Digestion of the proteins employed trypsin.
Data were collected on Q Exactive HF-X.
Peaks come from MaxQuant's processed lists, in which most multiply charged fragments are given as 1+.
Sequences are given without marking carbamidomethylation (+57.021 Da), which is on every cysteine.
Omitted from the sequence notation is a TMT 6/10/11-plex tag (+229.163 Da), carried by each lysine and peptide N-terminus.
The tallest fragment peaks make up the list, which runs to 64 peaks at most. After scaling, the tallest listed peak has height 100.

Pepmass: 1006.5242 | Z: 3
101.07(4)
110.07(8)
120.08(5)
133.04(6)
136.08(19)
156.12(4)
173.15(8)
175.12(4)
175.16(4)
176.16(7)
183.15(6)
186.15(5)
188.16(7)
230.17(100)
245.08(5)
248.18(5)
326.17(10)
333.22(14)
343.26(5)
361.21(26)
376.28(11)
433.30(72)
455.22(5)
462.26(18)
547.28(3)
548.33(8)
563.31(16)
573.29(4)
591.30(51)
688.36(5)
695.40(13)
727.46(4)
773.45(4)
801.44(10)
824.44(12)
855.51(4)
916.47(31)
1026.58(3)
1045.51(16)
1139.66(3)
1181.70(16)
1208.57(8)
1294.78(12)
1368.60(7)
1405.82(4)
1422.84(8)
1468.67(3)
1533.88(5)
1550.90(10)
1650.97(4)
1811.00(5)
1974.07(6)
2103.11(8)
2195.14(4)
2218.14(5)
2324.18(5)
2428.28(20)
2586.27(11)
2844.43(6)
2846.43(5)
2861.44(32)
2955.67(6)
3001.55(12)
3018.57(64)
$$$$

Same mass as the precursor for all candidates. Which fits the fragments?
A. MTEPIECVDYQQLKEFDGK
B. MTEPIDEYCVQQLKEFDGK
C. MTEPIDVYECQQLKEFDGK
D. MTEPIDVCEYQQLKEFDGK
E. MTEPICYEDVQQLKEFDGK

Choice B, MTEPIDEYCVQQLKEFDGK. Match counts for b and y ions: 14 for A, 18 for B, 15 for C, 15 for D and 15 for E.

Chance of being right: 0.99
Interpreted peaks:
230.17: intact tag
433.30: y2
591.30: b3
916.47: b6
361.21: b1
136.08: immonium Y
462.26: b2
563.31: a3
1045.51: b7
1181.70: y6
333.22: a1
695.40: y4
824.44: y5
1294.78: y7
376.28: y1
1550.90: y9
801.44: b5
326.17: internal PID
1422.84: y8
548.33: y3
1208.57: b8
1368.60: b9
133.04: immonium C(cam)
688.36: b4
245.08: internal DE
120.08: immonium F
1533.88: y9-NH3
455.22: internal EPID
1405.82: y8-NH3
773.45: a5
573.29: b3-H2O
101.07: immonium Q